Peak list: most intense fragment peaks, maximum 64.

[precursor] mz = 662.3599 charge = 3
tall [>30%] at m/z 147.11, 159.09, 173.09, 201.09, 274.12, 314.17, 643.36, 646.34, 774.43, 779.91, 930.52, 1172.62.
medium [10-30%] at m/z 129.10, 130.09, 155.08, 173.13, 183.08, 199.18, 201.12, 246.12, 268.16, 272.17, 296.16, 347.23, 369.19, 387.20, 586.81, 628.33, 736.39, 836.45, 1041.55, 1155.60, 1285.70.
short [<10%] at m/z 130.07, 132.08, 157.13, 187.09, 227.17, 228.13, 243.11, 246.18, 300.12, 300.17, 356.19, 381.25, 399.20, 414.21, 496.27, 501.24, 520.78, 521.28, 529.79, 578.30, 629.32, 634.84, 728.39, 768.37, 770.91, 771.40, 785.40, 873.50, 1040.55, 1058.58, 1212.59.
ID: EAIISWLNQGVKPSDTVK, firm, 99%
Elemental formula: C89H145N23O28 | Precursor error: -2.6 ppm | Explained intensity: 92% | Bonds covered: 14 of 17 | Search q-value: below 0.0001 | Stretches of unproven order: E1-A2, P13-D15
Peak annotations: 147.11 y1, 246.18 y2, 347.23 y3, 646.34 y6, 774.43 y7, 873.50 y8, 930.52 y9, 1058.58 y10, 529.79 y10^2+, 1172.62 y11, 586.81 y11^2+, 1285.70 y12, 643.36 y12^2+, 736.39 y13^2+, 779.91 y14^2+, 836.45 y15^2+, 201.09 b2, 314.17 b3, 129.10 y1-H2O, 130.09 y1-NH3, 628.33 y6-H2O, 629.32 y6-NH3, 1041.55 y10-NH3, 520.78 y10-H2O^2+, 521.28 y10-NH3^2+, 1155.60 y11-NH3, 578.30 y11-NH3^2+, 634.84 y12-NH3^2+, 770.91 y14-H2O^2+, 771.40 y14-NH3^2+, 183.08 b2-H2O, 296.16 b3-H2O, 496.27 b5-H2O, 173.09 a2, 173.13 internal IS-CO, 199.18 internal II-CO, 201.12 internal IS, 227.17 internal II, 228.13 internal LN, 243.11 internal NQ, 246.12 internal SW-CO, 272.17 internal WL-CO, 274.12 internal SW, 300.17 internal WL, 356.19 internal LNQ, 369.19 internal ISW-H2O, 387.20 internal ISW, 399.20 internal NQGV, 414.21 internal WLN, 501.24 internal SWLN, 159.09 immonium W

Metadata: Proteins were subjected to digestion with trypsin. For these measurements the instrument was Orbitrap Exploris 480 and fragmentation was done by HCD.